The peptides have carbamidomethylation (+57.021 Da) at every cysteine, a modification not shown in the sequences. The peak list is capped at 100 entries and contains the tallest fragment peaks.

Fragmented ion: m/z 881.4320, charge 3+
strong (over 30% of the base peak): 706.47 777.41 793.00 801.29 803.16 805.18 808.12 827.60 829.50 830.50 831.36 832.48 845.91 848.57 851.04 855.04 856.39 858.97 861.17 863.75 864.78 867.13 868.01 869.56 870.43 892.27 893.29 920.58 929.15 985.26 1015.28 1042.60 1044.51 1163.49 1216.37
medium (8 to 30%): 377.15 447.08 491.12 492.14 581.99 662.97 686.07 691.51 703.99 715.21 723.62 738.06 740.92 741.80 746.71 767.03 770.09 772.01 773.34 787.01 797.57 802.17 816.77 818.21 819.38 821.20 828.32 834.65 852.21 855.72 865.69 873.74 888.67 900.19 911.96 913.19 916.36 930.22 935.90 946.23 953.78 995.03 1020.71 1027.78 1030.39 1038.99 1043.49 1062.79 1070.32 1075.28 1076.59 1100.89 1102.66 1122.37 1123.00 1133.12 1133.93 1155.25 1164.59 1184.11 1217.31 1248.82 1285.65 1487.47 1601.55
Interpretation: IVWSGAGTIVGGCDGGLLQFYNTEK (99%)
Theoretical neutral mass: 2641.2846 Da; Precursor mass error: -4.0 ppm; Backbone bonds with an ion: 13 of 24; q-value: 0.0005; Protein match: Ancestral coatomer element 1 Sec16/Sec31 domain-containing protein (PIBRA_LOCUS6536, A0A9P0TCW8); Protein positions: 72-96; Measured neutral mass: 2641.274 Da; Stretches of unproven order: I1-W3, S4-A6, G7-T8, I9-G11, C13-G16, Q19-F20
Labelled peaks: 377.15 y3; 491.12 y4; 773.34 y13^2; 801.29 y6 or y14^2; 848.57 b18-H2O^2; 929.15 y7; 930.22 y7+i; 935.90 y17^2; 995.03 b20^2; 1015.28 y19^2; 1042.60 y8; 1043.49 y8+i; 1076.59 b21^2; 1123.00 y22^2; 1184.11 b23^2; 1248.82 b24^2; 1487.47 b16; 1601.55 y14

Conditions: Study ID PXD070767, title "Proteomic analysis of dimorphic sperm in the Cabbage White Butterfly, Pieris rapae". Origin (species): Pieris rapae rapae. The study characterizes the sperm proteome of the Cabbage White butterfly, comparing fertilizing eupyrene sperm with anucleate apyrene sperm. Sperm morphs were separated by panning from wild-caught adult males, pooled three males per biological replicate (six per morph), and analyzed label-free with technical replicates. Sperm from ejaculatory duct separated by panning in PBS with protease inhibitor, pelleted; tryptic peptides on 50 cm PepMap C18, 240 min gradient, Orbitrap Fusion Lumos DDA positive mode, CID MS2; label-free quantification in Proteome Discoverer 2.4. Sample conditions: health: wild-caught adult male. The protease here was trypsin. MS2 spectra: CID, acquired on Orbitrap Fusion Lumos. Fragment tolerance: 0.5 m/z.